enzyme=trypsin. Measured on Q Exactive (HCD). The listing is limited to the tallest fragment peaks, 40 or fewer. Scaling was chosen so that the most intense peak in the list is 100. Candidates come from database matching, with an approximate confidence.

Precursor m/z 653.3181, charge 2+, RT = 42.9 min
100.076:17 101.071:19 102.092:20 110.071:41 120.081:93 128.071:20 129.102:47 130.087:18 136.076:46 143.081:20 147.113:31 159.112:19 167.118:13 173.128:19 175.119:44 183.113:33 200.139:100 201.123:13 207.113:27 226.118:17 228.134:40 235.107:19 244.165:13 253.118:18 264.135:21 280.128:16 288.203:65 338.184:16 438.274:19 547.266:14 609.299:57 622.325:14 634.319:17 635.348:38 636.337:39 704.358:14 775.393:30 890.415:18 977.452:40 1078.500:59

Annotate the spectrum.
y1 +R	175.12
y2 +L	288.20
y6	704.36
y7 +A	775.39
y8 +D	890.42
y9 +S	977.45
y10 +T	1078.50
b2 +NL	228.13
a2	200.14

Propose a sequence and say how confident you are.
NLTSDATEADLR
Estimated confidence: 0.99

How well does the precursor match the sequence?
The expected m/z is 653.3177, making the error +0.6 ppm.

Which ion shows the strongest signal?
That peak, m/z 200.139, is a2: the first 2 residues (NL), charge 1+, minus CO.

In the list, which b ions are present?
b2.

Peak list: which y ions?
y1, y2, y6, y7, y8, y9 and y10.